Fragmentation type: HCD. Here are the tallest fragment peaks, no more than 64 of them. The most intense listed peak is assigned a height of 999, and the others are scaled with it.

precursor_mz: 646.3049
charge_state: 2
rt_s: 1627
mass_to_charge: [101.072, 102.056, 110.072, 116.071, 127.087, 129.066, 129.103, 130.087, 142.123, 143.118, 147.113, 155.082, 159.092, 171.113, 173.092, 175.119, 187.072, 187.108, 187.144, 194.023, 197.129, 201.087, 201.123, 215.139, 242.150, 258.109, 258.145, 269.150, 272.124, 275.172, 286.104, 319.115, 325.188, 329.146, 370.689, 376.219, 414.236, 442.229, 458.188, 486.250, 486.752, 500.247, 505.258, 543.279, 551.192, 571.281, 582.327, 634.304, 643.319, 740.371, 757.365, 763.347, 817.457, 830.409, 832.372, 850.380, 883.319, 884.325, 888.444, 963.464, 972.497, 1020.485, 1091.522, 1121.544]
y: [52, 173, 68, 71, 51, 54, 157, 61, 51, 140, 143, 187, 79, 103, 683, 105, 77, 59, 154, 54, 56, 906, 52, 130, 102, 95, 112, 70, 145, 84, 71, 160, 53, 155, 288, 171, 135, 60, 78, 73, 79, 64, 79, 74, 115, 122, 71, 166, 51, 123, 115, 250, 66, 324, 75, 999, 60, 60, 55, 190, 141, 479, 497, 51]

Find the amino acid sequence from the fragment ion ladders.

For precursor m/z 646.3049 and charge 2+: neutral mass 1290.595 Da.

Here is the y series, read from the C-terminus and starting from water plus a proton (19.018):
y1 147.113: +128.095 = K
y2 275.172: +128.059 = Q
y3 376.219: +101.047 = T
y4 505.258: +129.039 = E
y5 634.304: +129.046 = E
y6 763.347: +129.043 = E
y7 850.380: +87.033 = S
y8 963.464: +113.084 = L/I
y9 1020.485: +57.021 = G
y10 1091.522: +71.037 = A
Intact peptide (MH+) less the final y ion: 200.08 = tentatively A + E, order unknown

b ladder from the N-terminus, baseline proton = 1.007:
b2 201.087: +200.080 = tentatively A + E, order unknown
b3 272.124: +71.037 = A
b4 329.146: +57.022 = G
b5 442.229: +113.083 = L/I

So far the sequence reads {200.080}AGLSEEETQK, with masses in place of the unread parts. Leu and Ile weigh the same, so both are written L.

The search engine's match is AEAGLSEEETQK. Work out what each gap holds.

AE weighs 200.080, for the gap of 200.080.
The whole peptide comes to 1290.594 Da, against 1290.595 measured.

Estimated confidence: confident, 99%
Fragment ions:
y1 147.113
y2 275.172
y3 376.219
y4 505.258
y5 634.304
y6 763.347
y7 850.380
y8 963.464
y9 1020.485
y10 1091.522
b2 201.087
b3 272.124
b4 329.146
b5 442.229
y1-H2O 129.103
y1-NH3 130.087
y2-NH3 258.145
y7-H2O 832.372
a2 173.092
a5 414.236
internal-AG 129.066
internal-GL-CO 143.118
internal-GL 171.113
internal-LS 201.123
internal-AGL 242.150
internal-EAG 258.109
immonium Q 101.072
immonium E 102.056